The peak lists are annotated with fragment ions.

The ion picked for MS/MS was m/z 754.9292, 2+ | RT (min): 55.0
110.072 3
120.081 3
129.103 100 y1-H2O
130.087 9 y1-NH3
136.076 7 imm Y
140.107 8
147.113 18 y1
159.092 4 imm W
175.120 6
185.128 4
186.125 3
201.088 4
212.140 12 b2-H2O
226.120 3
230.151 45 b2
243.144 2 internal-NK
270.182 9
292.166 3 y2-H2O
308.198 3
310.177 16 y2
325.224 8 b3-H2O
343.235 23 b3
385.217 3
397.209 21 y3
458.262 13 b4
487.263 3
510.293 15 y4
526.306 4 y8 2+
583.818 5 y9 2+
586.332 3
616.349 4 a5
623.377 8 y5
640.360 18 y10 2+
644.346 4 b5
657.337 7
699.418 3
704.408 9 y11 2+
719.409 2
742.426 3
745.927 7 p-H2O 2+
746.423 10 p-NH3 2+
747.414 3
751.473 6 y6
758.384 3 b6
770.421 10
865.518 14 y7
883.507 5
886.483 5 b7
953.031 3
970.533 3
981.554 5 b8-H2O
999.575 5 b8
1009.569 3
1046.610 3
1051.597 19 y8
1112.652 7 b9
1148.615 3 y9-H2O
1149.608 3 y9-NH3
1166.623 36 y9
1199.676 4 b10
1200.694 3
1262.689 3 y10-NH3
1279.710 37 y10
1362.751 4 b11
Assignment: TKIDWNKILSYK - 99%
Formula: C71H113N17O19; Calculated mass: 1507.8399 Da; Error: +2.6 ppm; Explained intensity: 83%; Bond coverage: 11 of 11; Precursor neutral mass: 1507.844 Da; Residues whose order the peaks leave open: none

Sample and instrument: The sample is from Homo sapiens. The sample: strain: U2OS; material: cells (histone gel bands from total extract). Protein cleavage by trypsin. Which instrument and fragmentation? Q Exactive HF and HCD.